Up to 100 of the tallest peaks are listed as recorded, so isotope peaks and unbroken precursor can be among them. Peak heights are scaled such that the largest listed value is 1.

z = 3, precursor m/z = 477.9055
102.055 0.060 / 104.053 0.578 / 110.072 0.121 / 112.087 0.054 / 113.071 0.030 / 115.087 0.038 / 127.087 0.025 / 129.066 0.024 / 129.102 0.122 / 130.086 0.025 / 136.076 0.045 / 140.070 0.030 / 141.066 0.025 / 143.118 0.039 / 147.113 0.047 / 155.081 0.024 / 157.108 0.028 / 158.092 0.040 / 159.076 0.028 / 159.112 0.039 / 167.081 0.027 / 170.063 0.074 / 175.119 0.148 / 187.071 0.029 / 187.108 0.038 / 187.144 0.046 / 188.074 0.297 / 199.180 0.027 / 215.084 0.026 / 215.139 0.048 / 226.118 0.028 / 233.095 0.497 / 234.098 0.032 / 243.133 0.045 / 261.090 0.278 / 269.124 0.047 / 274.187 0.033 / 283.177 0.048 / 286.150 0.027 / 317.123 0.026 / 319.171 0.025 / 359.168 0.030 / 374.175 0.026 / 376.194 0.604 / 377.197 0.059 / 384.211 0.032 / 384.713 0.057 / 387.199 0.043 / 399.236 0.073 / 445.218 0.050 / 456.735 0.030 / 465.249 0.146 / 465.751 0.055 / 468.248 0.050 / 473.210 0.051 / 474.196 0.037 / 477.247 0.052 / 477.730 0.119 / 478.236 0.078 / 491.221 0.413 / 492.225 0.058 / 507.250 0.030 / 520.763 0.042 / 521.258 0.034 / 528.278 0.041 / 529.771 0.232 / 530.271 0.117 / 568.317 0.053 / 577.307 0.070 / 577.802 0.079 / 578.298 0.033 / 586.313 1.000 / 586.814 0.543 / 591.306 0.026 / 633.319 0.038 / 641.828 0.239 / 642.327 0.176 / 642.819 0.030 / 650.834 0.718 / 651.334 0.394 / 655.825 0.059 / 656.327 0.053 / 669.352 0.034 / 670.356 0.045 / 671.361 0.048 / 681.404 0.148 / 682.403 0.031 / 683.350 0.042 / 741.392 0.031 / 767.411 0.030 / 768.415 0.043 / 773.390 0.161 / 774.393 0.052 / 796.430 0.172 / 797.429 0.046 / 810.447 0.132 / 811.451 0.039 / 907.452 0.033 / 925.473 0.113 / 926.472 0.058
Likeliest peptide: MELERPGKDGGSR
P(correct): 99%
Modified residues: none | Molecular formula: C57H98N20O21S | Monoisotopic mass: 1430.6936 Da | Mass error: +0.7 ppm | Intensity explained: 71% | Bond coverage: 9 of 12 | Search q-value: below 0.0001 | Residues the ladder does not order: P6-K8, G11-S12
Peak assignments: 102.055: immonium E, 104.053: immonium M, 112.087: immonium R-17, 127.087: internal-PG-28, 155.081: internal-PG, 157.108: y1-18, 158.092: y1-17, 175.119: y1, 215.139: internal-EL-28, 233.095: a2, 234.098: a2+i, 243.133: internal-EL, 261.090: b2, 283.177: internal-PGK, 286.150: internal-ER, 319.171: y3, 359.168: y4-17, 374.175: b3, 376.194: y4, 377.197: y4+i, 387.199: y8(2+), 399.236: internal-LER, 456.735: y9-17(2+), 465.249: y9(2+), 465.751: y9(2+)+i, 473.210: y5-18, 474.196: y5-17, 491.221: y5, 492.225: y5+i, 520.763: y10-18(2+), 521.258: y10-17(2+), 528.278: internal-ELER, 529.771: y10(2+), 530.271: y10(2+)+i, 577.307: y11-18(2+), 577.802: y11-17(2+), 578.298: y11-17(2+)+i, 586.313: y11(2+), 586.814: y11(2+)+i, 641.828: y12-18(2+), 642.327: y12-18(2+)+i, 650.834: y12(2+), 651.334: y12(2+)+i, 773.390: y8, 774.393: y8+i

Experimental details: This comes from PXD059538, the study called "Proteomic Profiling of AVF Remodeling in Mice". Taxon: Mus musculus. Proteins were digested with trypsin. What were the spectra measured on? Q Exactive HF.